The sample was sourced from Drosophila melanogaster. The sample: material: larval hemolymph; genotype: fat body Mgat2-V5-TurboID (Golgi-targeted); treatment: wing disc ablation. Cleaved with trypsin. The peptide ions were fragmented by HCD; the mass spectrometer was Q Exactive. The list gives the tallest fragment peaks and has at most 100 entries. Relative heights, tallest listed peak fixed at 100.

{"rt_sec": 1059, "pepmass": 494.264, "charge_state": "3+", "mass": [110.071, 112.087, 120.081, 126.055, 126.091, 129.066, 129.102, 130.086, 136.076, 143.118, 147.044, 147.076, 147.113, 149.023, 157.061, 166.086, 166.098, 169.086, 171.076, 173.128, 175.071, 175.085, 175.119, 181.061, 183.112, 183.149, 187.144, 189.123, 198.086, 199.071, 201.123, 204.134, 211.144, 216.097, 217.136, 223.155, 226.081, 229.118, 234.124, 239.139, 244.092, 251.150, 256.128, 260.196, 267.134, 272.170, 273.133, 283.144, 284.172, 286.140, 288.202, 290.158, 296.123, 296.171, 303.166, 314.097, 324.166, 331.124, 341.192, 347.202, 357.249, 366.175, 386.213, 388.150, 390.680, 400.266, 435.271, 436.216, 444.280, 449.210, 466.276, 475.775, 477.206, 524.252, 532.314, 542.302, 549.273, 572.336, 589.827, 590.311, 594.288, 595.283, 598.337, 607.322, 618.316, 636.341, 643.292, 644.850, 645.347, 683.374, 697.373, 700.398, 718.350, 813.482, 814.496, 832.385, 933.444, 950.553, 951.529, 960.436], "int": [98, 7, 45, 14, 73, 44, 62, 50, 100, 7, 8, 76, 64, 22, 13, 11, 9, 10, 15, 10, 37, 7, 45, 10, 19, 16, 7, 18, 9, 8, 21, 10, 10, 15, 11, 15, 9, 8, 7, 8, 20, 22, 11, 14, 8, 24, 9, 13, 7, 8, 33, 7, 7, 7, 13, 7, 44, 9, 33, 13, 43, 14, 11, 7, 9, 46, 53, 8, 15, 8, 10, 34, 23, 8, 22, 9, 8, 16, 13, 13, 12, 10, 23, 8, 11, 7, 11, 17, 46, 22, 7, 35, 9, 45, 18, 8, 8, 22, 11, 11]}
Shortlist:
1. SSQDIHIQQSPLK [99%]
Modified residues: none
Share of listed intensity explained: 38%
Bond coverage: 12 of 12
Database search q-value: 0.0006
Protein: SD02860p (teq, Q960G6)
Position in protein: 469-481
Protein's organism: Drosophila melanogaster
Precursor neutral mass: 1479.770 Da
Peptide ends: one end was not made by the enzyme
Order not fixed by the main ion series: none
Peak assignments: immonium H 110.071 | a2 147.076 | y1 147.113 | y1-18 129.102 | y1-17 130.086 | y11-17^2 645.347 | y7 813.482 | y3 357.249 | b2 175.071 | y6 700.398 | y8^2 475.775 | y8 950.553 | y9^2 532.314 | y6-17 683.374 | y11-18^2 644.850 | y5 572.336 | y4 444.280 | DIH internal 366.175 | y2 260.196 | b2-18 157.061 | y10^2 589.827 | SQD internal 331.124 | y12^2 697.373